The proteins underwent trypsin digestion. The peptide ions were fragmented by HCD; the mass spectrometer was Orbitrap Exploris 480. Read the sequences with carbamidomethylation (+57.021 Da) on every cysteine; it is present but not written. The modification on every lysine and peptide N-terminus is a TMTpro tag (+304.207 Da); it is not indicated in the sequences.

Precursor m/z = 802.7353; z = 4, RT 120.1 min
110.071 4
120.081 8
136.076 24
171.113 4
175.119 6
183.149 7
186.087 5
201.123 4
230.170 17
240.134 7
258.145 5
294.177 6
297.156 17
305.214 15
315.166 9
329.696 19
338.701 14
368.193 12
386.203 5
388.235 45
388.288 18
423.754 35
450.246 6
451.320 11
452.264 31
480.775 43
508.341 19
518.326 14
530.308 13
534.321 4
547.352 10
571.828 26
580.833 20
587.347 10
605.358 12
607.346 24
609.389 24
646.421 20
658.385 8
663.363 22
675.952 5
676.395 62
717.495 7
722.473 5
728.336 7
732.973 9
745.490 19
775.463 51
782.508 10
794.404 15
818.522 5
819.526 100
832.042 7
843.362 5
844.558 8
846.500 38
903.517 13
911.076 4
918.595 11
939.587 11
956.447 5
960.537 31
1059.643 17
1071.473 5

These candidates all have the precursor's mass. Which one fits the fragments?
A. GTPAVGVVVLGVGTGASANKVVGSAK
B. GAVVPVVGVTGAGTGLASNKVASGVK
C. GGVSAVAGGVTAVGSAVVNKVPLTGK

Option C: GGVSAVAGGVTAVGSAVVNKVPLTGK.

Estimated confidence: 99%
Peak identities: 819.526 is y5, 676.395 is b5, 775.463 is b6, 846.500 is b7, 960.537 is b9, 609.389 is y3, 646.421 is internal VNK, 508.341 is y2, 745.490 is internal VVNK, 305.214 is intact tag, 518.326 is b3, 903.517 is b8, 605.358 is b4, 918.595 is y6, 451.320 is y1, 939.587 is y13 2+, 782.508 is y9 2+, 547.352 is internal NK, 587.347 is b4-H2O, 732.973 is y8 2+, 315.166 is internal GVSA, 658.385 is b5-H2O, 240.134 is internal VSA-H2O, 832.042 is y10 2+, 186.087 is internal AGG, 675.952 is y7 2+, 722.473 is y4, 258.145 is internal VSA, 171.113 is internal AV, 911.076 is y12 2+, 201.123 is internal VT
Another precursor seems to contribute: SAAEMYGSSFDLDYDFQR (3+, m/z 802.70): 175.119 is y1, 450.246 is y3, 534.321 is b3, 663.363 is b4, 728.336 is y5, 794.404 is b5, 843.362 is y6, 956.447 is y7, 1071.473 is y8